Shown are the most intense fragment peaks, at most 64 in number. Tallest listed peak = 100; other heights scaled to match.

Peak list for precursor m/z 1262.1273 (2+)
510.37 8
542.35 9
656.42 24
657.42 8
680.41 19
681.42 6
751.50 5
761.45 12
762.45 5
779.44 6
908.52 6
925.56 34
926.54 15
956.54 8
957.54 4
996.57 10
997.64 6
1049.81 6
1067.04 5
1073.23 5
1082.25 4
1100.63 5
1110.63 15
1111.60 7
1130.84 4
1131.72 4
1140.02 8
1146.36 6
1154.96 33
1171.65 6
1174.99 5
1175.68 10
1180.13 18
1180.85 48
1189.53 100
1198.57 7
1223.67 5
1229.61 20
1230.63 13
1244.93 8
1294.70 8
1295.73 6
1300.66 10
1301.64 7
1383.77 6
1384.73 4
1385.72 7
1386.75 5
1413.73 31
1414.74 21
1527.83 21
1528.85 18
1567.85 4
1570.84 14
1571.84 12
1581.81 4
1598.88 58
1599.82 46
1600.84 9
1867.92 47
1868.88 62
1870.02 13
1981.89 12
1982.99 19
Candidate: SQPISEASRGSEAINAPGDNPAKVQ
ID confidence: 0.99
Elemental formula: C104H171N33O40 | Precursor mass error: +1.6 ppm | Cleavages seen: 12 of 24 | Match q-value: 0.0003 | Species: Homo sapiens | Cleavage: one end was not made by the enzyme
Assignments: y5 at 542.35; y6 at 656.42; y9 at 925.56; y10 at 996.57; y11 at 1110.63; y12 at 1223.67; y13 at 1294.70; y16 at 1567.85; y21++ at 1049.81; y23++ at 1154.96; b9 at 956.54; b11 at 1100.63; b12 at 1229.61; b13 at 1300.66; b14 at 1413.73; b15 at 1527.83; b16 at 1598.88; b19 at 1867.92; b20 at 1981.89; b24++ at 1189.53; y9-NH3 at 908.52; b16-NH3 at 1581.81; b24-H2O++ at 1180.13; a14 at 1385.72; a16 at 1570.84; y6 isotope at 657.42; y9 isotope at 926.54; b9 isotope at 957.54; y10 isotope at 997.64; y11 isotope at 1111.60; b12 isotope at 1230.63; y13 isotope at 1295.73; b13 isotope at 1301.64; b14 isotope at 1414.74; b15 isotope at 1528.85; b16 isotope at 1599.82; b19 isotope at 1868.88

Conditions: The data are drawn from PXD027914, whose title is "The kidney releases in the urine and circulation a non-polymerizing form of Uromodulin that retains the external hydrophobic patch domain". Sample from Homo sapiens. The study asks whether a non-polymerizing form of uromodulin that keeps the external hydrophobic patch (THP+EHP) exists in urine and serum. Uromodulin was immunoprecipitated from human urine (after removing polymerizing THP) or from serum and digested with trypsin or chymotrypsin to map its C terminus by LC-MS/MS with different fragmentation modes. Sample conditions: method: Orbitrap Fusion Lumos, chymotrypsin digest, CID. enzyme=chymotrypsin. Ion dissociation was performed by CID. The fragment scans are low resolution (about ±0.5 m/z).